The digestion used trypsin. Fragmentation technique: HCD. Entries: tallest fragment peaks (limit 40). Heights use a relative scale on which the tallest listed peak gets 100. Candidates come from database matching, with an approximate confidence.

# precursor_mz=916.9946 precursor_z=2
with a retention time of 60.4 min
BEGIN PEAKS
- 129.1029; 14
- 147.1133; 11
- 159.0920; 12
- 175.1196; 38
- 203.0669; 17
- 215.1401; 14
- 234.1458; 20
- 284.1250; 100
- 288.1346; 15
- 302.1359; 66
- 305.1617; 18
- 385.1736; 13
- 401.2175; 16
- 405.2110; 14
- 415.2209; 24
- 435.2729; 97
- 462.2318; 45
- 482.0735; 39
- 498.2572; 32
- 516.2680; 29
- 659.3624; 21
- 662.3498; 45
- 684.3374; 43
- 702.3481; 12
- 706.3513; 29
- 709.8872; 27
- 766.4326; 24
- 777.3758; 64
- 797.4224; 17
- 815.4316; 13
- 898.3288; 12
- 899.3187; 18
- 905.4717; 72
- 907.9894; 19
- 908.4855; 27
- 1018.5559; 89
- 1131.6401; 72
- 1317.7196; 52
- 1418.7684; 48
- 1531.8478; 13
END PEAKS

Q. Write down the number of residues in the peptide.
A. Its length is 17 residues.

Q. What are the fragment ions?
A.
147.1133: y1 +K
234.1458: y2 +S
405.2110: y4 +GN
462.2318: y5 +G
662.3498: y7 +SL
777.3758: y8 +D
905.4717: y9 +K
1018.5559: y10 +L
1131.6401: y11 +L
1317.7196: y12 +W
659.3624: y12^2
1418.7684: y13 +T
709.8872: y13^2
1531.8478: y14 +L
766.4326: y14^2
203.0669: b2 +DS
302.1359: b3 +V
415.2209: b4 +L
516.2680: b5 +T
702.3481: b6 +W
815.4316: b7 +L
129.1029: y1-H2O
284.1250: b3-H2O
498.2572: b5-H2O
684.3374: b6-H2O
797.4224: b7-H2O
907.9894: p-H2O^2
908.4855: p-NH3^2
215.1401: internal-LT
288.1346: internal-TW
401.2175: internal-LTW
159.0920: imm. W

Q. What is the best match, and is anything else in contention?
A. DSVLTWLLKDSLGGNSK (very strong, 99%)

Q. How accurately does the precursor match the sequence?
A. Computed m/z 916.9913, giving +3.6 ppm error.